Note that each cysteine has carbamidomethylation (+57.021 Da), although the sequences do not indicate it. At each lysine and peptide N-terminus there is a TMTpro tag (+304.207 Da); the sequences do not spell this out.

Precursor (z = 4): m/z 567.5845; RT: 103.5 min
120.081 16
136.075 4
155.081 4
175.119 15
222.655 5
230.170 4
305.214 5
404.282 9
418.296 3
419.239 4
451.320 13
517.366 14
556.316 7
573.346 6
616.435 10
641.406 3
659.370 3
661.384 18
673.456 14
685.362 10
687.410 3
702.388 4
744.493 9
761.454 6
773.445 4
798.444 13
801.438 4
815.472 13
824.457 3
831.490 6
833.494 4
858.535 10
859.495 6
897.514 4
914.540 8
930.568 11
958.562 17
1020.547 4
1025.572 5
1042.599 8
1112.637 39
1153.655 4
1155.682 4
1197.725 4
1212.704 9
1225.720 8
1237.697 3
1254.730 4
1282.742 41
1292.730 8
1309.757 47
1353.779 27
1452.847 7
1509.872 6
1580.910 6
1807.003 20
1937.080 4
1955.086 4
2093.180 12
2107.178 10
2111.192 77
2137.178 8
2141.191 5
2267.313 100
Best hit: RPEATVPGLGAVLEELRR (secure)
Molecular formula: C93[13C]7H172N28[15N]2O29 | Precursor mass error: +0.3 ppm | Backbone bonds with an ion: 15 of 17 | Source protein: Pentraxin-related protein PTX3 (Ptx3, P48759) | Position in protein: 141-158 | Measured neutral mass: 2266.309 Da | Residues whose order the peaks leave open: P2-E3, L16-R17
Peak labels: 155.081 [int PG], 175.119 [y_1], 222.655 [y_3 2+], 305.214 [whole tag], 556.316 [y_4-NH3], 573.346 [y_4], 685.362 [y_5-NH3], 687.410 [b_3], 702.388 [y_5], 798.444 [y_6-NH3], 815.472 [y_6], 859.495 [b_5], 897.514 [y_7-NH3], 914.540 [y_7], 930.568 [a_6], 958.562 [b_6], 1025.572 [y_9-NH3], 1042.599 [y_9], 1112.637 [b_8], 1155.682 [y_10], 1197.725 [a_9], 1212.704 [y_11], 1225.720 [b_9], 1282.742 [b_10], 1292.730 [y_12-NH3], 1309.757 [y_12], 1353.779 [b_11], 1452.847 [b_12], 1509.872 [y_14], 1580.910 [y_15], 1807.003 [y_17], 2267.313 [prec]

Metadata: Derived from Mus musculus. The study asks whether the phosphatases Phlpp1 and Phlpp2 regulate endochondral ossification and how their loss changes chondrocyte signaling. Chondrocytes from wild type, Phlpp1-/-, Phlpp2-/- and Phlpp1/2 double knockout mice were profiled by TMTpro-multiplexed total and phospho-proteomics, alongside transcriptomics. Sample conditions: material: chondrocytes; extract: total protein (unenriched); fraction: 09. The proteins had been digested by trypsin. Source instrument: Orbitrap Fusion Lumos.